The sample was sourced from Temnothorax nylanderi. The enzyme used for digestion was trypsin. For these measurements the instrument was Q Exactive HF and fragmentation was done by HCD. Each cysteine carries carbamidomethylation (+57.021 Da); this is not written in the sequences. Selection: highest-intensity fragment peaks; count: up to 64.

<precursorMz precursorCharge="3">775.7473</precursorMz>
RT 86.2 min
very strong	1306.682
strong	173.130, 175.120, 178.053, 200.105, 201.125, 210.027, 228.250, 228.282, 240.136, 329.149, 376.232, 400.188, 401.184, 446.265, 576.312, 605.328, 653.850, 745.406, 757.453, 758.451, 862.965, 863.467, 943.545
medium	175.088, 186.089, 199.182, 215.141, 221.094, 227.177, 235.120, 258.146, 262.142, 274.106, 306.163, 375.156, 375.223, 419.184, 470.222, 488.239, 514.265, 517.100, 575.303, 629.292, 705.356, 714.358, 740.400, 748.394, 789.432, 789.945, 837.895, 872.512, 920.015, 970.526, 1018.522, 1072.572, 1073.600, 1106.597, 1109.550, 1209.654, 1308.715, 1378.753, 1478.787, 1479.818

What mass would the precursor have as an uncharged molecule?
(m/z − 1.00728) × 3 = 2324.220 Da.

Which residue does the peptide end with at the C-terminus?
Arginine [R].

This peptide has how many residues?
23 residues.

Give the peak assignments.
175.120 [y1], 872.512 [y9], 943.545 [y10], 1072.572 [y11], 1209.654 [y12], 605.328 [y12²⁺], 1306.682 [y13], 653.850 [y13²⁺], 1478.787 [y15], 789.432 [y16²⁺], 862.965 [y17²⁺], 1106.597 [y22²⁺], 201.125 [b2], 258.146 [b3], 488.239 [b5], 748.394 [b7], 240.136 [b3-H2O], 470.222 [b5-H2O], 173.130 [a2], 274.106 [int(SGE)], 375.156 [int(SGET)], 863.467 [y17²⁺ 13C]

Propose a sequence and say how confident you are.
  ISGETIFVTAPHEASGGIIGVNR	confident, 99%

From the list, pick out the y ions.
y1, y9, y10, y11, y12, y13, y15, y16, y17 and y22.

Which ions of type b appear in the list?
b2, b3, b5 and b7.

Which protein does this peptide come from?
Clathrin heavy chain (LOC112455739, A0A6J1PUT8, Temnothorax curvispinosus), residues 298 to 320.